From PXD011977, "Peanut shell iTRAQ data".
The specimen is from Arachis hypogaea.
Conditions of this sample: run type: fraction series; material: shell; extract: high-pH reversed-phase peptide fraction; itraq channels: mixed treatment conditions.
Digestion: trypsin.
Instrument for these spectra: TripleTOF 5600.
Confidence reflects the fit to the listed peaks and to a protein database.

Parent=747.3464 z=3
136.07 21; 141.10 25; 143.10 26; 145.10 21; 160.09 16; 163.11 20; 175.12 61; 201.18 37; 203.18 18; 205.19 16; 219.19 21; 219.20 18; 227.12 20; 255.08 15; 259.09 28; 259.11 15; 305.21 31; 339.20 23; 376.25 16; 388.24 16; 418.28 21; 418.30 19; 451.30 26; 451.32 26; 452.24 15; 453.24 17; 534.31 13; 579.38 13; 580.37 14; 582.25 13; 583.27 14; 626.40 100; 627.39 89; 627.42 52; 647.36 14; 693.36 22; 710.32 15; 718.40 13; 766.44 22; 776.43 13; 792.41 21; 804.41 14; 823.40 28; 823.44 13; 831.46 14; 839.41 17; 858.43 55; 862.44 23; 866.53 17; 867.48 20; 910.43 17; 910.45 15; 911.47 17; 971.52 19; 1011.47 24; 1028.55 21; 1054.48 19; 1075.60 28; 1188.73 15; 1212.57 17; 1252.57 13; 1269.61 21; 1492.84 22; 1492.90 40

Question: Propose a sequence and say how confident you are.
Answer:
1. [iTRAQ8plex]-MACTFIGNSTSIQEMFR (99%)

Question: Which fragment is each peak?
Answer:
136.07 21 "unknown"; 141.10 25 "unknown"; 143.10 26 "unknown"; 145.10 21 "unknown"; 160.09 16 "unknown"; 163.11 20 "unknown"; 175.12 61 "y1"; 201.18 37 "unknown"; 203.18 18 "unknown"; 205.19 16 "unknown"; 219.19 21 "unknown"; 219.20 18 "unknown"; 227.12 20 "y3^2"; 255.08 15 "unknown"; 259.09 28 "unknown"; 259.11 15 "int(GNS)"; 305.21 31 "unknown"; 339.20 23 "unknown"; 376.25 16 "unknown"; 388.24 16 "unknown"; 418.28 21 "unknown"; 418.30 19 "unknown"; 451.30 26 "unknown"; 451.32 26 "unknown"; 452.24 15 "unknown"; 453.24 17 "y3"; 534.31 13 "unknown"; 579.38 13 "unknown"; 580.37 14 "unknown"; 582.25 13 "y4"; 583.27 14 "unknown"; 626.40 100 "unknown"; 627.39 89 "unknown"; 627.42 52 "unknown"; 647.36 14 "unknown"; 693.36 22 "b4-H2O"; 710.32 15 "y5"; 718.40 13 "unknown"; 766.44 22 "unknown"; 776.43 13 "unknown"; 792.41 21 "unknown"; 804.41 14 "unknown"; 823.40 28 "y6"; 823.44 13 "unknown"; 831.46 14 "unknown"; 839.41 17 "unknown"; 858.43 55 "b5"; 862.44 23 "unknown"; 866.53 17 "unknown"; 867.48 20 "unknown"; 910.43 17 "unknown"; 910.45 15 "y7"; 911.47 17 "unknown"; 971.52 19 "b6"; 1011.47 24 "y8"; 1028.55 21 "b7"; 1054.48 19 "unknown"; 1075.60 28 "unknown"; 1188.73 15 "unknown"; 1212.57 17 "y10"; 1252.57 13 "y11-NH3"; 1269.61 21 "y11"; 1492.84 22 "unknown"; 1492.90 40 "unknown"